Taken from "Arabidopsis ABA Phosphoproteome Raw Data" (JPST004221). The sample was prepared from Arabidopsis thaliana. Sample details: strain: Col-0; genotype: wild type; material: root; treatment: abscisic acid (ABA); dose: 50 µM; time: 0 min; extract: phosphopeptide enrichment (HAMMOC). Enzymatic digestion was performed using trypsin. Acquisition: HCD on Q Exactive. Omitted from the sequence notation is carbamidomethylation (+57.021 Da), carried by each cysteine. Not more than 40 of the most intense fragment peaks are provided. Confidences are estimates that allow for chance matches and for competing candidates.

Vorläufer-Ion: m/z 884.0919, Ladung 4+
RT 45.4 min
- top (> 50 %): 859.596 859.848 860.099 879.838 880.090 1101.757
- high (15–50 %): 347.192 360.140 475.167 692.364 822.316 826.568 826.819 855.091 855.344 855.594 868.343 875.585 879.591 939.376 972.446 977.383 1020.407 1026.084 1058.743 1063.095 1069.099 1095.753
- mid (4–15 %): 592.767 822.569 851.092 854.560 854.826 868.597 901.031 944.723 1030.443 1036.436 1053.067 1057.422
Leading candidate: TEEDENDDEDHEHKDDKTS[Phospho]PDS[Phospho]IVM[Oxidation]VEAK
Confidence: more likely than not
Lower-ranked matches: TEEDENDDEDHEHKDDKT[Phospho]SPDS[Phospho]IVM[Oxidation]VEAK [less likely]
The peaks do not settle the modification site.
Neutral mass: 3532.338 Da
Peak annotations (top candidate):
y3 347.192
b3 360.140
b4 475.167
y10++ 592.767
y6 692.364
y27++++ 826.568
y27++++ isotope 826.819
precursor-H3PO4++++ 859.596
precursor-H3PO4++++ isotope 859.848
precursor-H3PO4++++ 2nd isotope 860.099
precursor-H2O++++ 879.591
precursor-NH3++++ 879.838
precursor-NH3++++ isotope 880.090
y22+++ 901.031
y23+++ 939.376
y8 972.446
y24+++ 977.383
y25+++ 1020.407
y26+++ 1058.743
y27+++ 1101.757